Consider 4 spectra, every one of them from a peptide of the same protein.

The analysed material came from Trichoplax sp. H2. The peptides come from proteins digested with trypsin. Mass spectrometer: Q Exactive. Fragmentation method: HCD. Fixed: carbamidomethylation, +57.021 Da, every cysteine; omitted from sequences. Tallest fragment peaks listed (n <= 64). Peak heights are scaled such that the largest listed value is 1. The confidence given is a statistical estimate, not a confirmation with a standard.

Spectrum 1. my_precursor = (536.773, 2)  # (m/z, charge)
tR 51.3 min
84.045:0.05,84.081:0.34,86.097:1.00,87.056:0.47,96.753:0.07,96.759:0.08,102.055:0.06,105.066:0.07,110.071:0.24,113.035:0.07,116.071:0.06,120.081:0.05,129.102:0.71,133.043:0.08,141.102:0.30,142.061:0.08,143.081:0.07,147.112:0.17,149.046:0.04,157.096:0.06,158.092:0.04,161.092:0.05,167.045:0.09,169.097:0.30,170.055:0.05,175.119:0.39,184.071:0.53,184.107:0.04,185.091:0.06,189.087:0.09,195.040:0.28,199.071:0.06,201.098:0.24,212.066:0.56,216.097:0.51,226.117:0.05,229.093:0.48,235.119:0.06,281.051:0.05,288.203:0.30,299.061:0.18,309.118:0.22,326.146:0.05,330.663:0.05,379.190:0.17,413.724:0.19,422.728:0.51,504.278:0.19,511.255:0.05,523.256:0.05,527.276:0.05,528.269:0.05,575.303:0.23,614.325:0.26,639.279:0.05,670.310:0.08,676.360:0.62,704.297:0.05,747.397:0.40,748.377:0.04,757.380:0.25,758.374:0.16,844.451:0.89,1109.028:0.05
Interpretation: NNPATASEIR
Confidence: confident
Close rivals: n/a
Explained peaks:
84.05 → imm E-H2O
86.10 → imm L/I
87.06 → a1
102.06 → imm E
141.10 → PA-CO internal
158.09 → y1-NH3
169.10 → PA internal
175.12 → y1
201.10 → a2
212.07 → b2-NH3
229.09 → b2
288.20 → y2
309.12 → b3-NH3
326.15 → b3
413.72 → y8-H2O^2+
422.73 → y8^2+
504.28 → y4
639.28 → b7-NH3
676.36 → y6
747.40 → y7
844.45 → y8

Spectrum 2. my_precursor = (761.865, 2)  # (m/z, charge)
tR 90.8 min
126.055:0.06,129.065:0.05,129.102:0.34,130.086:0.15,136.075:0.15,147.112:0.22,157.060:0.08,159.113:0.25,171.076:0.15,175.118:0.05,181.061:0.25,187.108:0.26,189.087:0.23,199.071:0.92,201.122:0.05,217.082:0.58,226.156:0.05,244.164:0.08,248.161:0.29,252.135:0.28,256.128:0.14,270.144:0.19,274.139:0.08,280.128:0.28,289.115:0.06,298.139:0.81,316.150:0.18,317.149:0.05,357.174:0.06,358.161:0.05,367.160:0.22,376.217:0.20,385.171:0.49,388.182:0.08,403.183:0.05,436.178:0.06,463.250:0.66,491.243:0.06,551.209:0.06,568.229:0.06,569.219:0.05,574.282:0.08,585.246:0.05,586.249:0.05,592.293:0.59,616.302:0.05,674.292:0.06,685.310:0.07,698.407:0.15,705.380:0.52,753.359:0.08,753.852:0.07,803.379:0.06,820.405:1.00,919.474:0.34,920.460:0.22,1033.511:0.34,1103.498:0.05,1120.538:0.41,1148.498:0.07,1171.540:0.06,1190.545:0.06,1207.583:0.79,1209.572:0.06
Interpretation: ESVSSNVDIESQTK
Confidence: confident
Close rivals: n/a
Explained peaks:
129.10 → y1-H2O
130.09 → y1-NH3
147.11 → y1
159.11 → SV-CO internal
187.11 → SV internal
189.09 → a2
199.07 → b2-H2O
217.08 → b2
248.16 → y2
256.13 → SVS-H2O internal
274.14 → SVS internal
289.12 → SSN internal
298.14 → b3-H2O
316.15 → b3
358.16 → DIE internal
376.22 → y3
385.17 → b4-H2O
388.18 → VSSN internal
403.18 → b4
463.25 → y4
574.28 → y5-H2O
586.25 → b6-H2O
592.29 → y5
685.31 → b7-H2O
705.38 → y6
753.36 → precursor-NH3^2+
803.38 → y7-NH3
820.41 → y7
919.47 → y8
1033.51 → y9
1120.54 → y10
1190.55 → y11-NH3
1207.58 → y11

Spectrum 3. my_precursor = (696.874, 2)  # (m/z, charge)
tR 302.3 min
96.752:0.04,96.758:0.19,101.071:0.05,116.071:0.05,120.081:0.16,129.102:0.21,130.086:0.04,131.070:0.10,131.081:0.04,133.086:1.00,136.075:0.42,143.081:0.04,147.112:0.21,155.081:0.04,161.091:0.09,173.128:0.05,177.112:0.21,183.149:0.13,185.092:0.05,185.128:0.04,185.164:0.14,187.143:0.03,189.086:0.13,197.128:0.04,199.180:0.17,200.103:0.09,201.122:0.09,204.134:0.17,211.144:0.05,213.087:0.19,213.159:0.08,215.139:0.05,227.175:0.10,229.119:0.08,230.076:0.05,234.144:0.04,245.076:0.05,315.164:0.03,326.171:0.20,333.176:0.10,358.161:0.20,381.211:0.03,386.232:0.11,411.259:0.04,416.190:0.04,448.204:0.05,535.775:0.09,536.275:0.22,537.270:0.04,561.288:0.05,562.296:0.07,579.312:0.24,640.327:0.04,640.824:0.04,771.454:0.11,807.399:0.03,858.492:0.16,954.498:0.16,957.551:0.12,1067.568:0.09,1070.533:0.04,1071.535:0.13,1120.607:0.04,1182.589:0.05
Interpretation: LPDIFLDPTFSK
Confidence: confident
Close rivals: n/a
Explained peaks:
120.08 → imm F
129.10 → y1-H2O
130.09 → y1-NH3
147.11 → y1
183.15 → a2
211.14 → b2
234.14 → y2
326.17 → b3
381.21 → y3
562.30 → y5-NH3
579.31 → y5
640.33 → y11^2+
640.82 → y11^2+ isotope
954.50 → y8
1067.57 → y9
1182.59 → y10

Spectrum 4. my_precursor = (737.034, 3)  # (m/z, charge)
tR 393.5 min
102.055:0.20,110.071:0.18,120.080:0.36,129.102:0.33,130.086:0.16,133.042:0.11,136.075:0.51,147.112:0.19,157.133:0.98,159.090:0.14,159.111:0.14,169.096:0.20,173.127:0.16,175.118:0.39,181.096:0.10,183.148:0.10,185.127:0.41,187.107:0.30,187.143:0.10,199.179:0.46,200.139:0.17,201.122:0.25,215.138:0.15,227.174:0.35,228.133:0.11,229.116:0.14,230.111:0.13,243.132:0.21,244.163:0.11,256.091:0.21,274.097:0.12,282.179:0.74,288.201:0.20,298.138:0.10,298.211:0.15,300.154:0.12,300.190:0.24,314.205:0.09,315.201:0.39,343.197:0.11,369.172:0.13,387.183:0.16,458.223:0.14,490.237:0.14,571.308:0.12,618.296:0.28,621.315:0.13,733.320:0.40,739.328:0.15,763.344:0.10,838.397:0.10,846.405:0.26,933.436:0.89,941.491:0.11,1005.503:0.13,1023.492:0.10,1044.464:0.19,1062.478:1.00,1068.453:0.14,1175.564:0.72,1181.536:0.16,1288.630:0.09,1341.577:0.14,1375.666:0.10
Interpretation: AIDSAILALCLDDVGHDDPAK
Confidence: confident
Close rivals: n/a
Explained peaks:
110.07 → imm H
129.10 → y1-H2O
130.09 → y1-NH3
133.04 → imm C(cam)
147.11 → y1
157.13 → a2
185.13 → b2
200.14 → y2-H2O
201.12 → y2-NH3
298.21 → AIL internal
300.15 → b3
315.20 → y3
369.17 → b4-H2O
387.18 → b4
458.22 → b5
571.31 → b6
739.33 → y7
763.34 → y14^2+
838.40 → y8
1068.45 → y10
1181.54 → y11
1341.58 → y12
Apparently also in the isolation window: VSILESLDQWER, charge 2, m/z 737.88; its peaks: y1 175.12, b2 187.11, b3 300.19, y3 490.24, y4 618.30, y5 733.32, y6 846.41, y7 933.44, y8 1062.48, y9 1175.56

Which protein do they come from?
Choline/carnitine acyltransferase domain-containing protein (TRIADDRAFT_50581, B3S2C0, Trichoplax adhaerens).

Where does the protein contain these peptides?
AIDSAILALCLDDVGHDDPAK (208-228), ESVSSNVDIESQTK (290-303), NNPATASEIR (402-411), LPDIFLDPTFSK (438-449).

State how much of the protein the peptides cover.
The peptides cover 57 of the 498 residues, i.e. 11%.